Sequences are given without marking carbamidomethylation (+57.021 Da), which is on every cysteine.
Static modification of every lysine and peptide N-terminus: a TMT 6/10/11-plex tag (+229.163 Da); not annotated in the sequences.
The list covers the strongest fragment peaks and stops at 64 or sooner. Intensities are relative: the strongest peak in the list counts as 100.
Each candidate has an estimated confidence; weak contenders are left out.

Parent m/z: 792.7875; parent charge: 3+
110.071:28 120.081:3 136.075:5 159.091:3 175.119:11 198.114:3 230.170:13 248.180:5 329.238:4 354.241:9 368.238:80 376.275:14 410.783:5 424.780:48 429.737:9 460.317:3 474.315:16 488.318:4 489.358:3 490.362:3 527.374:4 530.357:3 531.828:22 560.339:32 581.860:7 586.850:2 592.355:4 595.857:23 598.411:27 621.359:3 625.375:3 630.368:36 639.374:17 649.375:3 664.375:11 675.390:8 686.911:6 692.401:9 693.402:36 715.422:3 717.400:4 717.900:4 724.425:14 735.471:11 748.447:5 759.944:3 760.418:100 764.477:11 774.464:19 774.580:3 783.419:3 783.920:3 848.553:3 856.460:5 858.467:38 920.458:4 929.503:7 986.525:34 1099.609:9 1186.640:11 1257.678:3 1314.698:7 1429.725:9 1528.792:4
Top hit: ILAAHLVDGASLGAPGSEISLR
Assignment confidence: 0.99
Mods: only the fixed ones | Calculated monoisotopic mass: 2375.3375 Da | Error: +1.3 ppm | Share of listed intensity explained: 64% | Cleavages seen: 14 of 21 | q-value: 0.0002 | Order not shown by the fragments: I1-A3, P15-E18, I19-L21
Matched peaks:
368.24 b5^2+
424.78 b6^2+
858.47 y8
630.37 b11-H2O^2+
986.53 y10
560.34 b9^2+
110.07 H immonium
598.41 b4
595.86 b10^2+
531.83 b8^2+
639.37 b11^2+
474.32 b7^2+
724.43 b13^2+
230.17 cleaved tag
735.47 b5
1186.64 y12
175.12 y1
1099.61 y11
1429.73 y15
429.74 y8^2+
1314.70 y14
929.50 y9
686.91 b12-H2O^2+
1528.79 y16
527.37 b3
488.32 y4
848.55 b6
715.42 b13-H2O^2+
759.94 b14^2+
1257.68 y13
586.85 b10-H2O^2+

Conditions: Species of origin: Oceanidesulfovibrio marinus. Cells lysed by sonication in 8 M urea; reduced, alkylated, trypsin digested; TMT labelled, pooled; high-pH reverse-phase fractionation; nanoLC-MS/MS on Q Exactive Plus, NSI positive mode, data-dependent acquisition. The sample: run type: fraction series; strain: CS1; material: cells. Protease: trypsin. The instrument in this experiment was Q Exactive Plus; ions were fragmented by HCD.